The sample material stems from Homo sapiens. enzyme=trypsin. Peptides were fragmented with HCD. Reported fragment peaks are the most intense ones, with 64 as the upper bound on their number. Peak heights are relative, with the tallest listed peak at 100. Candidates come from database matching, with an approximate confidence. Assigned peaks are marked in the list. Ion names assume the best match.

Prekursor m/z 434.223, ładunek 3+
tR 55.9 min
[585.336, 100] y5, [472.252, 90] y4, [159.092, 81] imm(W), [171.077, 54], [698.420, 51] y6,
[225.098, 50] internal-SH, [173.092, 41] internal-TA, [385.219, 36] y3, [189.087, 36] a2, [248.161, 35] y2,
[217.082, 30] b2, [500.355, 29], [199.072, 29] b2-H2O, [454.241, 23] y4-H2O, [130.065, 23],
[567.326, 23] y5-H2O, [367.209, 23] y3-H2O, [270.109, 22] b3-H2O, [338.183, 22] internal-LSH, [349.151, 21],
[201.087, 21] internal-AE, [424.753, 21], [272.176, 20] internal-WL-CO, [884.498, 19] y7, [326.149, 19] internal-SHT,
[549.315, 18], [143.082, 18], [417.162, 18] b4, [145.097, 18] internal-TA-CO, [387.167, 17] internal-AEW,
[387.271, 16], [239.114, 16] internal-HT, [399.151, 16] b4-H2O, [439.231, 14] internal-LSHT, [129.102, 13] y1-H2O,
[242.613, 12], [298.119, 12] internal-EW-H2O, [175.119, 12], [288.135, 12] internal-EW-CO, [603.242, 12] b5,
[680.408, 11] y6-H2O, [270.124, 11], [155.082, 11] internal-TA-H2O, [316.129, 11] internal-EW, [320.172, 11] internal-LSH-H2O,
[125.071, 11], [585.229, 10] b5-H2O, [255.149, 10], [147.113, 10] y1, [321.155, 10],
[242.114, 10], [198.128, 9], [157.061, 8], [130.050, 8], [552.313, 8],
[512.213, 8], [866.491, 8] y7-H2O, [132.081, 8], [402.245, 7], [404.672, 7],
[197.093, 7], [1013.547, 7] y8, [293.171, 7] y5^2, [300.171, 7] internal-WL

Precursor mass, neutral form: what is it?
Take the m/z, subtract 1.00728, multiply what remains by 3, and you get 1299.647 Da.

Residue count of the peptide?
11 amino acid residues.

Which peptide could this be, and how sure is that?
N[Deamidated]TAEWLLSHTK
Match confidence: 0.99
Other contenders: none

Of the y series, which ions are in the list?
y1, y2, y3, y4, y5, y6, y7 and y8.

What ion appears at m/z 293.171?
The signal at m/z 293.171 corresponds to y5^2, namely the last 5 residues (LSHTK), charge 2+.

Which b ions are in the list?
b2, b4 and b5.